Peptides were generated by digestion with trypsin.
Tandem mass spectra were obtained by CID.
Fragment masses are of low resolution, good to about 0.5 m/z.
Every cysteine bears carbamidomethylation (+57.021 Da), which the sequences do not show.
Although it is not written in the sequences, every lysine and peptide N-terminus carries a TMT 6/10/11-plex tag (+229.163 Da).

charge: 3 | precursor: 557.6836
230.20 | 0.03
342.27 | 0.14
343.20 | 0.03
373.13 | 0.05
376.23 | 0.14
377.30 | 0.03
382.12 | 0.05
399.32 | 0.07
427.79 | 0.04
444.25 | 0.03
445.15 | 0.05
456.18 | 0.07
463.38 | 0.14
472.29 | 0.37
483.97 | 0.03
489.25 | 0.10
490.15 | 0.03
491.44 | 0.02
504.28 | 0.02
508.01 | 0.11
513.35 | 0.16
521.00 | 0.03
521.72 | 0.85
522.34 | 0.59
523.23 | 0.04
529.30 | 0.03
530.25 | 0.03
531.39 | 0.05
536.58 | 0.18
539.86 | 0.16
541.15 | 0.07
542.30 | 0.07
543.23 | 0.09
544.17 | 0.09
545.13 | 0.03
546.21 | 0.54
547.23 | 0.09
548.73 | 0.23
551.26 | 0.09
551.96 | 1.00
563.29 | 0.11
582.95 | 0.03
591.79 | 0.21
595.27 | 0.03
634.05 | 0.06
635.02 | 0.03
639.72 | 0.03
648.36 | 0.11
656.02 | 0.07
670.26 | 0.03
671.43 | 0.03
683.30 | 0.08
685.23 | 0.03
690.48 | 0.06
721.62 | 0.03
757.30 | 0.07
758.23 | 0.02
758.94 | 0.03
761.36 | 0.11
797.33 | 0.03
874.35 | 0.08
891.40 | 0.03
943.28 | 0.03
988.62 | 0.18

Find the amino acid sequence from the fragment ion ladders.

The precursor is at m/z 557.6836, its charge is 3+, and its neutral mass is 1670.029 Da.

y ladder, starting at 19.018 for water plus a proton, read from the C-terminus:
y1 376.23: +357.21 = K(+229.16)
y2 489.25: +113.02 = L/I
y3 546.21: +56.96 = G
y4 683.30: +137.09 = H
y5 797.33: +114.03 = N
Last y ion to whole peptide (MH+): 873.71 = an unread stretch

Stepping through the b ions from the N-terminus, beginning from a proton (1.007):
b? 690.48: +689.47 = an unread stretch
b? 761.36: +70.88 = A
b? 874.35: +112.99 = L/I
b? 988.62: +114.27 = N

Putting the steps together: [gap 689.47]ALNHGLK. This is not a full sequence. Read L as L or I.

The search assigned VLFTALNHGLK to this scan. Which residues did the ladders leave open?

[TMT6plex]-VLFT weighs 689.432, for the gap of 689.47.
Its calculated mass is 1670.029 Da, and the precursor gives 1670.029.

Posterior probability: 0.99
Fragment assignments:
ion	m/z
y4(2+)	342.27
y1	376.23
y1 iso1	377.30
y5(2+)	399.32
y2-17	472.29
y2	489.25
y2 iso1	490.15
y7(2+)	491.44
y3-17	529.30
y3	546.21
y3 iso1	547.23
p-18(3+)	551.96
b8(2+)	563.29
b9(2+)	591.79
b10(2+)	648.36
y4	683.30
b4	690.48
b5	761.36
y5	797.33
b6	874.35
b7	988.62